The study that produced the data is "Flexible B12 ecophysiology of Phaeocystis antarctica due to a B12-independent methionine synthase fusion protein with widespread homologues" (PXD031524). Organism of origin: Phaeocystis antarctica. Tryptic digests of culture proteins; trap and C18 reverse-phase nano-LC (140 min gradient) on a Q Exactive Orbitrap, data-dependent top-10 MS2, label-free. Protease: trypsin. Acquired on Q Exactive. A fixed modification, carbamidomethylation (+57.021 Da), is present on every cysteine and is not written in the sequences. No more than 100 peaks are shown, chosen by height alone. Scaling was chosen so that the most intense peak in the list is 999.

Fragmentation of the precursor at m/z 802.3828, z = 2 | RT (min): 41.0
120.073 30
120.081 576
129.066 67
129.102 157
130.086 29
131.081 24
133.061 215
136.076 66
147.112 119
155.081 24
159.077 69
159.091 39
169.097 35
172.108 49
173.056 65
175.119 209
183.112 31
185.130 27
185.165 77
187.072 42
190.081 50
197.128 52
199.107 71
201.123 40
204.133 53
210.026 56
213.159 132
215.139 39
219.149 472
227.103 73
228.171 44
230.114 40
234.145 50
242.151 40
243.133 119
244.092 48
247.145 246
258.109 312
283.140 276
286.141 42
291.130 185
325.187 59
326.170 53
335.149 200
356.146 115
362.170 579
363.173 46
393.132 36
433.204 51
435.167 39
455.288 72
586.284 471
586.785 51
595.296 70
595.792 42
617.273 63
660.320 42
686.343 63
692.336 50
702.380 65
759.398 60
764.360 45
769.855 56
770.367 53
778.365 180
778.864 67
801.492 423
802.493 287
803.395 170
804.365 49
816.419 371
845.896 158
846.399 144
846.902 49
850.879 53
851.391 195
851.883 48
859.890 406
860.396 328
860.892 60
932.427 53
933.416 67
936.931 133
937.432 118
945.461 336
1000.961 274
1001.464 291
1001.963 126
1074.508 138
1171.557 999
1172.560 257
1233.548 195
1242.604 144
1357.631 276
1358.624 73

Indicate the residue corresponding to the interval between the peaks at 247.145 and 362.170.
The interval measures 115.025 and matches aspartate (D), residue mass 115.027.

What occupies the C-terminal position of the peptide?
The residue is arginine (R).

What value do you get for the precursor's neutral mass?
Taking the proton mass 1.00728 off the m/z and then multiplying by 2 gives 1602.751 Da.

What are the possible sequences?
FVDAPEEGGPSTLER (99%)

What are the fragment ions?
1171.557	y(11)
362.170	b(3)
120.081	imm. F
219.149	a(2)
586.284	y(11)++
816.419	y(8)
945.461	y(9)
1357.631	y(13)
1172.560	y(11) isotope
247.145	b(2)
175.119	y(1)
1242.604	y(12)
1074.508	y(10)
243.133	int. LE
356.146	int. PEE
1358.624	y(13) isotope
227.103	int. PE
199.107	int. PE-CO
159.077	int. DA-CO
702.380	y(6)
759.398	y(7)
197.128	int. TL-H2O
433.204	b(4)
586.785	y(11)++ isotope
244.092	int. EGG
363.173	b(3) isotope
187.072	int. DA
286.141	int. VDA
215.139	int. TL
169.097	int. AP
155.081	int. GP

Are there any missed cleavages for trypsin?
Zero.

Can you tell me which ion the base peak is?
The ion y(11) gives the peak at m/z 1171.557; it corresponds to the last 11 residues (PEEGGPSTLER), charge 1+.

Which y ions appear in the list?
y1, y6, y7, y8, y9, y10, y11, y12 and y13.